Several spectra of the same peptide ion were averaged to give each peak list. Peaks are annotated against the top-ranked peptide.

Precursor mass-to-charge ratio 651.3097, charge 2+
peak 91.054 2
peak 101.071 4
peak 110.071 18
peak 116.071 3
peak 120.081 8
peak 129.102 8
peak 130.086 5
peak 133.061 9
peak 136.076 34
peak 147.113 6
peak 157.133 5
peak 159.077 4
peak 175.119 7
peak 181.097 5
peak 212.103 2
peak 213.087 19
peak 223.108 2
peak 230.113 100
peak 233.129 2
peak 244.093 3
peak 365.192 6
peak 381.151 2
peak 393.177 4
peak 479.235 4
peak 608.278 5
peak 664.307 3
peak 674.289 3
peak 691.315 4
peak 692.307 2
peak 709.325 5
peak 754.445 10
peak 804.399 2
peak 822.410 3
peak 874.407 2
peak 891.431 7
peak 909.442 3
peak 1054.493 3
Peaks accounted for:
y1 +N	133.061
y2 +P	230.113
y3 +Y	393.177
b3 +LNH	365.192
b4 +N	479.235
b5 +E	608.278
b6 +T	709.325
b7 +L	822.410
b8 +S	909.442
y2-18	212.103
y2-17	213.087
b6-18	691.315
b7-18	804.399
b8-18	891.431
b9-18	1054.493
internal NE	244.093
internal HNE	381.151
imm. H	110.071
imm. Y	136.076
Rank 1: LNHNETLSYPN - 0.99
Chemical formula: C56H84N16O20 | Monoisotopic mass: 1300.6048 Da | Intensity explained: 75% | Cleavages seen: 8 of 10

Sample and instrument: Species sampled: Escherichia coli. How were the ions fragmented? By HCD.